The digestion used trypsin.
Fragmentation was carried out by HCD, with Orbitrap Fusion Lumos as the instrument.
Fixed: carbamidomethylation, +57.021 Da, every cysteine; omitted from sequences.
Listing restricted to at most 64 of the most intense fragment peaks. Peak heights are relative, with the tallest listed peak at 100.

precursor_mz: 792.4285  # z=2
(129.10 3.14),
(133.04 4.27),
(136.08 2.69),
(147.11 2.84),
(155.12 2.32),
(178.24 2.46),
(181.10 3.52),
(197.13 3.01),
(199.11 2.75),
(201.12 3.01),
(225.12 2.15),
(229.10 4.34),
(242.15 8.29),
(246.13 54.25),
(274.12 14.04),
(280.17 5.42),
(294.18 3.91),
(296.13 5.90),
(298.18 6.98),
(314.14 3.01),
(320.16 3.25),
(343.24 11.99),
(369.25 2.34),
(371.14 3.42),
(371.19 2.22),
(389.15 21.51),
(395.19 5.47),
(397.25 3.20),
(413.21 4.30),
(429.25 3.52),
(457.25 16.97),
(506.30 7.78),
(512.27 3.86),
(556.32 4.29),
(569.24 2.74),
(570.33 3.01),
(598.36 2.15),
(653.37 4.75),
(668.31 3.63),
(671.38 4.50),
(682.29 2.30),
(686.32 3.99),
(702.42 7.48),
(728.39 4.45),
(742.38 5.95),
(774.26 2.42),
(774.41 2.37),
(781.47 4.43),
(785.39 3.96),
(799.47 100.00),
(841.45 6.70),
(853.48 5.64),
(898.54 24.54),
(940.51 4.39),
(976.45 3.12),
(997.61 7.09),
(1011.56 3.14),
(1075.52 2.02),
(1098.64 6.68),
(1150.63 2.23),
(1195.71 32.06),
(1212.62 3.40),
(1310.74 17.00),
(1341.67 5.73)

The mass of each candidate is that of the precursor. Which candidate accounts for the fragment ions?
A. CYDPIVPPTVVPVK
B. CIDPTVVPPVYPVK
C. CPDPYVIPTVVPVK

B fits best.

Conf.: 99%
Identified fragments: 799.47 [y7]; 246.13 [a2]; 1195.71 [y11]; 898.54 [y8]; 389.15 [b3]; 1310.74 [y12]; 457.25 [int PPVY]; 274.12 [b2]; 343.24 [y3]; 506.30 [y4]; 702.42 [y6]; 997.61 [y9]; 298.18 [int PTV]; 296.13 [int DPT-H2O]; 280.17 [int PTV-H2O]; 653.37 [int PPVYPV]; 413.21 [int DPTV]; 556.32 [int PVYPV]; 133.04 [a1]; 686.32 [b6]; 785.39 [b7]; 294.18 [int VPP]; 668.31 [b6-H2O]; 181.10 [int PT-H2O]; 371.14 [b3-H2O]; 397.25 [int PTVV]; 129.10 [y1-H2O]; 197.13 [int VP]; 201.12 [int TV]; 314.14 [int DPT]; 147.11 [y1]; 199.11 [int PT]; 569.24 [b5-H2O]; 136.08 [immonium Y]; 598.36 [y11 2+]